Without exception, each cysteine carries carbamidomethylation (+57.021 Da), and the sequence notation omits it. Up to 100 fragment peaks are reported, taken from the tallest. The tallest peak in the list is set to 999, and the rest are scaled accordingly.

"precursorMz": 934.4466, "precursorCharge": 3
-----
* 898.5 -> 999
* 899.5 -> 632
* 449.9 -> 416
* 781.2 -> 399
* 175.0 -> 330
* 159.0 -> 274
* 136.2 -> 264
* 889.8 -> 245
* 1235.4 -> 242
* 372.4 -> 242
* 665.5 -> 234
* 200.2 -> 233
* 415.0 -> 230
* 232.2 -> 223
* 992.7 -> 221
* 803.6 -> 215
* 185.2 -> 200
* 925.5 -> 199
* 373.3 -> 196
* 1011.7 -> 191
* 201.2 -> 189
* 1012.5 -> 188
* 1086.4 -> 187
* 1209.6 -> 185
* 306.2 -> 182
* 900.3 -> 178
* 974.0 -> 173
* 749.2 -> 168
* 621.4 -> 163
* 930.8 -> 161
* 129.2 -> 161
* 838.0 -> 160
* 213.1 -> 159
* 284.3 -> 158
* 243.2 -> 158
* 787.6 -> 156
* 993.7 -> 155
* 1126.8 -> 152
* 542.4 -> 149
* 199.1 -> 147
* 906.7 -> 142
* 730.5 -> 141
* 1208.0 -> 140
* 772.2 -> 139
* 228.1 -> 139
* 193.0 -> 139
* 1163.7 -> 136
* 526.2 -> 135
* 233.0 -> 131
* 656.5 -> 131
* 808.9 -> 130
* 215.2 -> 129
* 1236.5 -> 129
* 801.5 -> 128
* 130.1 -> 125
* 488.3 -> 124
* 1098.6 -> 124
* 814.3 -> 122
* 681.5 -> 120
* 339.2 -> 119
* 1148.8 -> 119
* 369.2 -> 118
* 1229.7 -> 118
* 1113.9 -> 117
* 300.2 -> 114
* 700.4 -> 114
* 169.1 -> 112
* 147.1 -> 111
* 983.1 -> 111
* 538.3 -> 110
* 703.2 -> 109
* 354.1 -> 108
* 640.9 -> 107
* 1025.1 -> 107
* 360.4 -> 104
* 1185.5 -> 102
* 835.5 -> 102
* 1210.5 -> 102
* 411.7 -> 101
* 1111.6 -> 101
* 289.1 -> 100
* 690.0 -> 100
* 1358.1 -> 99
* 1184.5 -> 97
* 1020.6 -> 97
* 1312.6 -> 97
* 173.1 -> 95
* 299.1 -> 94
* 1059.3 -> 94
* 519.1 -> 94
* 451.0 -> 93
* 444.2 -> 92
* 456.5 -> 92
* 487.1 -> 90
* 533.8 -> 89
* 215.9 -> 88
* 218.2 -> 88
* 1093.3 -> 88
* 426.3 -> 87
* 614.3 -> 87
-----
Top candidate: FWGDENRPAWAETMVIPGHEFVGR 99%
Mods: none
Monoisotopic mass: 2800.3180 Da
Error: -0.0 ppm
Species: Mycolicibacterium smegmatis
Residues whose order the peaks leave open: F1-D4, E5-N6, R7-E12, M14-V15, G18-V22
Fragment assignments: 898.5 y(8); 899.5 y(8) M+1; 449.9 y(8)^2+; 781.2 b(13)^2+; 175.0 y(1); 159.0 imm W; 232.2 y(2); 1011.7 y(9); 306.2 a(2); 749.2 b(6); 730.5 b(12)^2+; 772.2 y(14)^2+ or b(13)-H2O^2+; 801.5 y(7); 1148.8 y(20)^2+; 1312.6 b(11)-H2O

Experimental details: The sample derives from Mycolicibacterium smegmatis. Protein cleavage by trypsin. Spectra from Orbitrap Fusion. MS2 resolution: low (0.5 m/z tolerance).